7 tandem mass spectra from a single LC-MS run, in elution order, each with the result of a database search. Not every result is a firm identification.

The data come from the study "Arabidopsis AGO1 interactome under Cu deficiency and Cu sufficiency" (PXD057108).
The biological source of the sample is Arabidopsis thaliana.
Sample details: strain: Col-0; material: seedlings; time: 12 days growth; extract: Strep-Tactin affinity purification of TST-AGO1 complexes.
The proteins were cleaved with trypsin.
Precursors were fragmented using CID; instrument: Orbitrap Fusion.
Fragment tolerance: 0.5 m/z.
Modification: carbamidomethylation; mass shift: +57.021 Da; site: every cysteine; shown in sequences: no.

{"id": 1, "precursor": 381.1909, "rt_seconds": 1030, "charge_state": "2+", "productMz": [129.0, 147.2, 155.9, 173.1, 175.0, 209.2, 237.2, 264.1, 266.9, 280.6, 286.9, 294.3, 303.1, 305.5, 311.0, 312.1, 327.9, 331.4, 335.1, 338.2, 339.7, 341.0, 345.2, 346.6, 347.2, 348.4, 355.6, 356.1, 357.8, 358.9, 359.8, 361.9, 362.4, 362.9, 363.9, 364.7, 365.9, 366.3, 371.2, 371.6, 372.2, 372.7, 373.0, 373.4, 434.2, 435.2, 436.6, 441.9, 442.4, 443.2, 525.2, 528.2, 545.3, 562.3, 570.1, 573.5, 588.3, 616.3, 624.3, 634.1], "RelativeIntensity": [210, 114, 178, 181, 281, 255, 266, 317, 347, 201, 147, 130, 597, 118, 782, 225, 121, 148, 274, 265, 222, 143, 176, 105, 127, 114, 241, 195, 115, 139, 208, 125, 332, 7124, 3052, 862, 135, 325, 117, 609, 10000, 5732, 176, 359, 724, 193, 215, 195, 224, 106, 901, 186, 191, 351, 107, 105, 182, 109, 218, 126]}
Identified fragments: none
Possible identities: no peptide assigned

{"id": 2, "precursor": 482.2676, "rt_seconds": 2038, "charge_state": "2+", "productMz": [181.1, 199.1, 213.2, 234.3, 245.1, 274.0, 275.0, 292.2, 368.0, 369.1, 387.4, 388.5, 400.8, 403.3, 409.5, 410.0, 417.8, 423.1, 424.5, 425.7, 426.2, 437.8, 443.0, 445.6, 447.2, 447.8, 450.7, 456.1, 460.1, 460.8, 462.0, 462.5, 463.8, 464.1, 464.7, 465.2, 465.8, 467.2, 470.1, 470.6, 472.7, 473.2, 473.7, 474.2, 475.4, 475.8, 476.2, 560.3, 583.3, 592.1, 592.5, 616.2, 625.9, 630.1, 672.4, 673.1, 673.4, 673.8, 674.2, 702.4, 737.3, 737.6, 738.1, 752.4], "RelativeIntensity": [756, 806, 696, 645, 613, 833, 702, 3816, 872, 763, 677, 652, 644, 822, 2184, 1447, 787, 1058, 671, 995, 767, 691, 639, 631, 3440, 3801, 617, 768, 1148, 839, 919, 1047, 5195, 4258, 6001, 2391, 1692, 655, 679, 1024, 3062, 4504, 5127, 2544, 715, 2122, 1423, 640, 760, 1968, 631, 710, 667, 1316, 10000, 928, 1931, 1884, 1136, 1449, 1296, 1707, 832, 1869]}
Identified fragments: {"672.4": "y6", "473.2": "precursor-H2O²⁺", "292.2": "b2", "460.1": "b4-H2O", "274.0": "b2-H2O or y2", "387.4": "y3", "400.8": "y7²⁺", "560.3": "b5-NH3"}
Possible identities:
#1 YQGEVIVR (35%)

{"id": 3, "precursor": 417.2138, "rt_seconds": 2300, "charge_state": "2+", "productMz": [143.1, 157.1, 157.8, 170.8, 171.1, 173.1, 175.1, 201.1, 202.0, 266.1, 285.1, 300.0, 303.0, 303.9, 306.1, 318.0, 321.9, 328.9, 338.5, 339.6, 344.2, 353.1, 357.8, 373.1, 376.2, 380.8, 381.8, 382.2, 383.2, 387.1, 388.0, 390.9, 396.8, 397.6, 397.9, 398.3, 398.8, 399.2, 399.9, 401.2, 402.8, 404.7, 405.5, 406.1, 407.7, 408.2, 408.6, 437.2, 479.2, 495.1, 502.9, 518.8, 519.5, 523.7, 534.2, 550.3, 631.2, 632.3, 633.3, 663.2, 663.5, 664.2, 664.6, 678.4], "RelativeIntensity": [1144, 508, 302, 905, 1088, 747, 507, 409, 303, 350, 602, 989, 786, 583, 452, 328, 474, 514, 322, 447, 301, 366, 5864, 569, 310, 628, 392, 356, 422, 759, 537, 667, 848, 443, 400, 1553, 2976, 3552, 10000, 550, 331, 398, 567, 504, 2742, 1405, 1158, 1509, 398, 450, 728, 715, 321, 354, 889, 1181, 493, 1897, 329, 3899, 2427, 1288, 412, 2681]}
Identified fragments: {"663.2": "y5", "408.2": "precursor-H2O²⁺", "143.1": "a2", "171.1": "b2", "300.0": "b3", "534.2": "y4", "175.1": "y1", "306.1": "y2"}
Possible identities:
#1 AVEDLMR (55%)

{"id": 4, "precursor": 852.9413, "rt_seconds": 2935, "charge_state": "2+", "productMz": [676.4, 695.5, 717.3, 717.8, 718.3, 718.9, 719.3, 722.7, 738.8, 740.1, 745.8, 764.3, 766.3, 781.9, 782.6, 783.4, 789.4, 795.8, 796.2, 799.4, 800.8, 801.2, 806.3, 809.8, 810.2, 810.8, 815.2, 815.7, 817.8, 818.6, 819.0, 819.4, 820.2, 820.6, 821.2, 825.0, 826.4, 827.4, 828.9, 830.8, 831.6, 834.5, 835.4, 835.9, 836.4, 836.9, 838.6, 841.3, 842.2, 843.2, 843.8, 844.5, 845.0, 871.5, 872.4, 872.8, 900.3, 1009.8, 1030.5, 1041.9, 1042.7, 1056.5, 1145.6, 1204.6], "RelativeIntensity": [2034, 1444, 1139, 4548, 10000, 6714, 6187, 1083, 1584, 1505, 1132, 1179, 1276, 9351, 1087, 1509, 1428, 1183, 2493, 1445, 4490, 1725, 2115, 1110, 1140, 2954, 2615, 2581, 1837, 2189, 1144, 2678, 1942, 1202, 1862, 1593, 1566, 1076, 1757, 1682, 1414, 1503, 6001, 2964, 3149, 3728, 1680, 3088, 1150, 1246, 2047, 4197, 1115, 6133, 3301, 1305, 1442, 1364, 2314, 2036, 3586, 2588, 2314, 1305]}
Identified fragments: {"844.5": "y8", "1030.5": "y10"}
Possible identities:
#1 CDRRSVSIGDEALVK (50%)

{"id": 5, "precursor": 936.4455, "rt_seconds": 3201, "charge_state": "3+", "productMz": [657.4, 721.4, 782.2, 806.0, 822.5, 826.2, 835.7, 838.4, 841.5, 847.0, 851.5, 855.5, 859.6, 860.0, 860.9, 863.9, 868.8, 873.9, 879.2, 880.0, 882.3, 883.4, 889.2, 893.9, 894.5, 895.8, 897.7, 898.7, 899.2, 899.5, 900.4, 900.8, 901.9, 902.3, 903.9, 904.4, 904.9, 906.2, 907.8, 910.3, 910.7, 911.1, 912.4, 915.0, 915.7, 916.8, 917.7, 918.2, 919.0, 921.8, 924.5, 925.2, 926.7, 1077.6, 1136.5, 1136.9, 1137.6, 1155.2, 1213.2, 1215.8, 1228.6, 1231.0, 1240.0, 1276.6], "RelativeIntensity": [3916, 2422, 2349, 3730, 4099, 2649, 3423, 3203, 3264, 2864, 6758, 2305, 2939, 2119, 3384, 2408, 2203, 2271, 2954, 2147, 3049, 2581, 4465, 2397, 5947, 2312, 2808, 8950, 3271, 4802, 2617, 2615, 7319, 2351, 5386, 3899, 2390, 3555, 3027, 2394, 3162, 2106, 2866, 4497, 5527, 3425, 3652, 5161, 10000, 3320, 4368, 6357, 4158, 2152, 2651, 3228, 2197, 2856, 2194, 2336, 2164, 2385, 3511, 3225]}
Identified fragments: none
Possible identities: unknown

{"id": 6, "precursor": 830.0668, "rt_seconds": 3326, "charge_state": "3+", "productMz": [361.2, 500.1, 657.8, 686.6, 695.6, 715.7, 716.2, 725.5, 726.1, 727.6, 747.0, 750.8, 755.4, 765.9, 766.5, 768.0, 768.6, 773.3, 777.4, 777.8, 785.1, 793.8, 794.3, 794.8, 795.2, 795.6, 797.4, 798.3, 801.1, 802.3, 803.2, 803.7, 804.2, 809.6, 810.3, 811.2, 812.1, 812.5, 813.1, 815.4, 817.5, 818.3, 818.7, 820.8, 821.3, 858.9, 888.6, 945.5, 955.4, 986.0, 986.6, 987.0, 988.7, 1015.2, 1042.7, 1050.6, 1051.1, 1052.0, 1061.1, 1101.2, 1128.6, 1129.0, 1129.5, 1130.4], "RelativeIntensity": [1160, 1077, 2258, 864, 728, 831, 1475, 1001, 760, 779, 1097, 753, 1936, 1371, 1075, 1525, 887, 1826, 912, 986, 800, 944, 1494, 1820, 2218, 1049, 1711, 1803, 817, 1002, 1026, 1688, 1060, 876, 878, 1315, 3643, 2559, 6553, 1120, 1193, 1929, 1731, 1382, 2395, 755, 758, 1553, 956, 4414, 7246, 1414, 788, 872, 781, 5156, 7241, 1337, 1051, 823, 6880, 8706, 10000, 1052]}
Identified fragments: {"1128.6": "y22²⁺", "1050.6": "y20²⁺", "986.0": "y19²⁺", "765.9": "y15²⁺"}
Possible identities:
#1 TMGVEPVIMSAGELESDRAGEPGR (90%)
Order not shown by the fragments: T1-M2, G3-V4, P6-M9, S10-R24

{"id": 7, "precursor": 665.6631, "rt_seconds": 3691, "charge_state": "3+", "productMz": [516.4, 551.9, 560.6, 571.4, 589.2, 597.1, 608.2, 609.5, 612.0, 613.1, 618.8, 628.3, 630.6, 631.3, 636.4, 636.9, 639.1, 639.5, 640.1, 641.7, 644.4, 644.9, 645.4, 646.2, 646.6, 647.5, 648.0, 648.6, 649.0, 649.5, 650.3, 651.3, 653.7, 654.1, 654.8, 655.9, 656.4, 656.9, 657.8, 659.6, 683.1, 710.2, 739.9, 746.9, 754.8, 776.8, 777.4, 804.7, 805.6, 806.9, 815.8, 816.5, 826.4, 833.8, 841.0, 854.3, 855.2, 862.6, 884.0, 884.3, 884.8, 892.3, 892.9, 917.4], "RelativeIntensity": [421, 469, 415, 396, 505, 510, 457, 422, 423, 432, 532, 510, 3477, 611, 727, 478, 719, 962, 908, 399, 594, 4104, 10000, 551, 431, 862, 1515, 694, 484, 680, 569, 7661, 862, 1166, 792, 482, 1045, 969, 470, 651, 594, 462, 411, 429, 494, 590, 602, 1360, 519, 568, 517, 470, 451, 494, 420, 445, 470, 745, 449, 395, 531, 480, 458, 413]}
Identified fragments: none
Possible identities: unassigned